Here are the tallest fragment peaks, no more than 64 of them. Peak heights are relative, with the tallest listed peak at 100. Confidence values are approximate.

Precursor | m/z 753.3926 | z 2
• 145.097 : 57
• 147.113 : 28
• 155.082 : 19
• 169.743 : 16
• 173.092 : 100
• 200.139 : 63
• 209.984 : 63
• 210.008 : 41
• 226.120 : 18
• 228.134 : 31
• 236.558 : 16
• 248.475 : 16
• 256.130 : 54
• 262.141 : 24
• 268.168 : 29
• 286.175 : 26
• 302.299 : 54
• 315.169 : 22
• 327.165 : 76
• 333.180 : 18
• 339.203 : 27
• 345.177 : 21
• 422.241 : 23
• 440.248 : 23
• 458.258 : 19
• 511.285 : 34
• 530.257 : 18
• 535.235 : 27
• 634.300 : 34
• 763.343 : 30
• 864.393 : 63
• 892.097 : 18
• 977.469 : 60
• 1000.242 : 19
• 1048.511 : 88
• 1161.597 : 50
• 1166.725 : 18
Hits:
1) TATALALTEVSDADK (very high, 99%)
Monoisotopic mass: 1504.7621 Da | Backbone bonds with an ion: 11 of 14 | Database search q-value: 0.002
Ion assignments: y_1 at 147.11; y_2 at 262.14; y_3 at 333.18; y_5 at 535.24; y_6 at 634.30; y_7 at 763.34; y_8 at 864.39; y_9 at 977.47; y_10 at 1048.51; y_11 at 1161.60; b_2 at 173.09; b_4 at 345.18; b_5 at 458.26; y_3-H2O at 315.17; b_2-H2O at 155.08; b_3-H2O at 256.13; b_4-H2O at 327.17; b_5-H2O at 440.25; b_6-H2O at 511.29; a_2 at 145.10; internal TAL at 286.18

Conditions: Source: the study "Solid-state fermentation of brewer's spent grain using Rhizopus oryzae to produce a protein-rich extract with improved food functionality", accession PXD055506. Species listed for the study: Hordeum vulgare and Rhizopus arrhizus. Proteins extracted in iST PreOmics Lyse buffer with focused ultrasonication, digested with the iST PreOmics kit; LC-MS/MS on a Q Exactive HF. Recorded for this sample: treatment: solid-state fermentation with Rhizopus oryzae; material: brewer's spent grain. Digestion protease: trypsin. Run on Q Exactive HF, fragmented with HCD.